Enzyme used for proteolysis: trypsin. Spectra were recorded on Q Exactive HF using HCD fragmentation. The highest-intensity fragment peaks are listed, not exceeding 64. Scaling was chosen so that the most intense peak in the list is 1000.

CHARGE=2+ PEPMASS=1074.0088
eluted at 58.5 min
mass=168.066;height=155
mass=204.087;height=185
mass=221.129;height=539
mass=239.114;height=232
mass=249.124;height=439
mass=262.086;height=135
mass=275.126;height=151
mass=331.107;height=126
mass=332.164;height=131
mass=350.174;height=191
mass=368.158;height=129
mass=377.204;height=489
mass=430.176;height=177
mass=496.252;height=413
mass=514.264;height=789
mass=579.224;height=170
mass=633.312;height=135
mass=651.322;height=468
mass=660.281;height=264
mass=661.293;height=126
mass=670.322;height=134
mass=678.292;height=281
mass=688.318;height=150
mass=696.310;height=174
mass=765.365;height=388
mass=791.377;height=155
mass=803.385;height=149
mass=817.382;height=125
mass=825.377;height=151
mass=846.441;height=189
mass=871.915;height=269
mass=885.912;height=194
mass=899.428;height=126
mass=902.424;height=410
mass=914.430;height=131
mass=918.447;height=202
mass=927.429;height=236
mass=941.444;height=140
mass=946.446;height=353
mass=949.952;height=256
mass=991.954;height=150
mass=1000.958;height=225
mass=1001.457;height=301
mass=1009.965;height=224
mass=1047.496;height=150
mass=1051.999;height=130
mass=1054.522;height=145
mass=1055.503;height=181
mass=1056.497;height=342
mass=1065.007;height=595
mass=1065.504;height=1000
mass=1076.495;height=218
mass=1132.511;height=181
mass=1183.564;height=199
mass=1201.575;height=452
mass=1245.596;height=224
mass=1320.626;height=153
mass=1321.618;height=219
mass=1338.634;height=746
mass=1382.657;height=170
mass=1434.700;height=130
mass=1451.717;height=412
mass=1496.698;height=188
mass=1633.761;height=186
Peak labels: 1065.504 parent-NH3²⁺, 514.264 y4, 1338.634 y11, 1065.007 parent-H2O²⁺, 221.129 a2, 377.204 y3, 651.322 y5, 1201.575 y10, 249.124 b2, 496.252 y4-H2O, 1451.717 y12, 902.424 y7, 765.365 y6, 946.446 b8, 1001.457 b17²⁺ 13C, 678.292 b6-H2O, 949.952 y16²⁺, 927.429 b16-H2O²⁺, 239.114 internal HT, 1000.958 b17²⁺, 1245.596 b11, 1321.618 y11-H2O 13C, 918.447 a8, 1183.564 y10-H2O, 885.912 b15²⁺, 350.174 b3, 1496.698 b13, 1633.761 b14, 1055.503 y9-NH3, 1132.511 b10, 696.310 b6, 1382.657 b12, 579.224 b5-H2O, 791.377 b7-H2O, 1320.626 y11-H2O, 275.126 internal HH, 991.954 b17-H2O²⁺, 1054.522 y9-H2O, 941.444 y16-NH3²⁺, 633.312 y5-H2O, 262.086 internal TC(cam), 332.164 b3-H2O, 1434.700 y12-NH3, 368.158 internal HTE, 899.428 y15²⁺, 817.382 b14²⁺
Hits:
1. TFTC(cam)SVLHEGLHNHHTEK [99%]
Monoisotopic mass: 2146.0014 Da
Error: +0.8 ppm
Share of listed intensity explained: 80%
Cleavages seen: 12 of 17
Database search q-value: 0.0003
Precursor neutral mass: 2146.003 Da
Residues the ladder does not order: T1-F2, C4-V6, E9-G10, T16-E17